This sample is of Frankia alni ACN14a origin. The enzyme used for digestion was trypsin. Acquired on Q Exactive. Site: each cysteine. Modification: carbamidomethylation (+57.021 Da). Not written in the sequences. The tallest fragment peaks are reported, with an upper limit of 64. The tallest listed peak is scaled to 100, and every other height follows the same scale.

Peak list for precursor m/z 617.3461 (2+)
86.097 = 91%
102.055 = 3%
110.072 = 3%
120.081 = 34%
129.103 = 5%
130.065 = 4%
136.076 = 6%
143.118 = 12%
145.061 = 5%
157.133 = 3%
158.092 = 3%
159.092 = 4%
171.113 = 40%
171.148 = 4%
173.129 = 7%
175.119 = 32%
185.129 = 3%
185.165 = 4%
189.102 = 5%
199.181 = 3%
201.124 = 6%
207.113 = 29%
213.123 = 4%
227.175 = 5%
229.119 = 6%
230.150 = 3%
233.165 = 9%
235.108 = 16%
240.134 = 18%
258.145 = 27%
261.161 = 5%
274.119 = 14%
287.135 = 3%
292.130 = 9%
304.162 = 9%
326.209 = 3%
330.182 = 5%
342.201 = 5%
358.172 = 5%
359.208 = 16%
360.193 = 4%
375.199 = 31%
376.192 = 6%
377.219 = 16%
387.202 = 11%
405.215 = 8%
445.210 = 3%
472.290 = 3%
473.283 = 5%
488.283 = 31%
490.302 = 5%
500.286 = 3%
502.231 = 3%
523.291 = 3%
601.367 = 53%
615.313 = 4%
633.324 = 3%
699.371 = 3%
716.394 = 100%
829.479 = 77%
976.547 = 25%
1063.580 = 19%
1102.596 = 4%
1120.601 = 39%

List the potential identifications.
1) LGSFLDLLAER	99%

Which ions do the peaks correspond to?
y6 at 716.394, imm L/I at 86.097, y7 at 829.479, y5 at 601.367, b2 at 171.113, y10 at 1120.601, imm F at 120.081, y1 at 175.119, y4 at 488.283, y3 at 375.199, internal SF-CO at 207.113, b3 at 258.145, y8 at 976.547, y9 at 1063.580, b3-H2O at 240.134, internal SF at 235.108, a4 at 377.219, internal GSF-H2O at 274.119, a2 at 143.118, b4-H2O at 387.202, y2 at 304.162, internal GSF at 292.130, internal FL-CO at 233.165, b4 at 405.215, internal LD at 229.119, internal LD-CO at 201.124, y3-NH3 at 358.172, internal GS at 145.061, internal FL at 261.161, internal LDL at 342.201, internal LL at 227.175, y10-H2O at 1102.596, b6-H2O at 615.313, internal LA-CO at 157.133, a3 at 230.150, y2-NH3 at 287.135, y1-NH3 at 158.092, y6-NH3 at 699.371, b5-H2O at 500.286, internal LL-CO at 199.181, y9-H2O^2+ at 523.291, b6 at 633.324, internal LA at 185.129, imm E at 102.055

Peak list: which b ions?
b2, b3, b4 and b6.